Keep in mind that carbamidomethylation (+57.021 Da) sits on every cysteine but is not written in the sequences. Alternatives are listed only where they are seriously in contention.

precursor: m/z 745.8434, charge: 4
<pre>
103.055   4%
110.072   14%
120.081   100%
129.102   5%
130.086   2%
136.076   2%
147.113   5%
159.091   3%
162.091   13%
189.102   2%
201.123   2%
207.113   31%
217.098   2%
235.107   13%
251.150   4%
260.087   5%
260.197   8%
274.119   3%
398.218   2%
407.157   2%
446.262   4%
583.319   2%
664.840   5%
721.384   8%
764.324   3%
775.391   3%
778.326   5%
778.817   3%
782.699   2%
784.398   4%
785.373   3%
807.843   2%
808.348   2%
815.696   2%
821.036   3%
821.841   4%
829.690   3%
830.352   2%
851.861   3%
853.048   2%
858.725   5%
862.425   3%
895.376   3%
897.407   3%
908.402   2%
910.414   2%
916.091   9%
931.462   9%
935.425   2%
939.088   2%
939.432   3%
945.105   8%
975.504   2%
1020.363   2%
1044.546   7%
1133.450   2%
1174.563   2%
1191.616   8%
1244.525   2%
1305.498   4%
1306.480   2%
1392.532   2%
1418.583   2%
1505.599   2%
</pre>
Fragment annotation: 147.113 -> y1 +K, 260.197 -> y2 +I, 446.262 -> y4 +GE, 583.319 -> y5 +H, 784.398 -> y7 +SN, 931.462 -> y8 +F, 1044.546 -> y9 +L, 1191.616 -> y10 +F, 664.840 -> y11^2 +H, 721.384 -> y12^2 +L, 782.699 -> y19^3, 821.036 -> y20^3 +D, 916.091 -> y23^3 +GDL, 945.105 -> y24^3 +S, 235.107 -> b2 +FS, 407.157 -> b4 +GD, 895.376 -> b15^2, 129.102 -> y1-18, 130.086 -> y1-17, 217.098 -> b2-18, 274.119 -> b3-18, 207.113 -> a2, 251.150 -> int(LH), 260.087 -> int(SGD), 398.218 -> int(LHF), 110.072 -> Imm-H, 120.081 -> Imm-F
Leading candidate: FSGDLDDQTCREDLHFLFSNHGEIK (firm, 99%)
PTMs: only the fixed ones; Theoretical neutral mass: 2979.3457 Da; Backbone bonds with an ion: 15 of 24; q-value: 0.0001; Protein: Lupus La protein homolog (Ssb, P32067); Residues: 235-259; Taxon: Mus musculus; Order not fixed by the main ion series: G3-D4, D7-D13, S19-N20, G22-E23

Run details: The sample was taken from Mus musculus. Recorded for this sample: strain: E14 mouse embryonic stem cells; material: cell lysate; genotype: stable expression of human PADI4; extract: cyclic peptide pull-down. Digestion of the proteins employed trypsin. Acquisition: HCD on Q Exactive.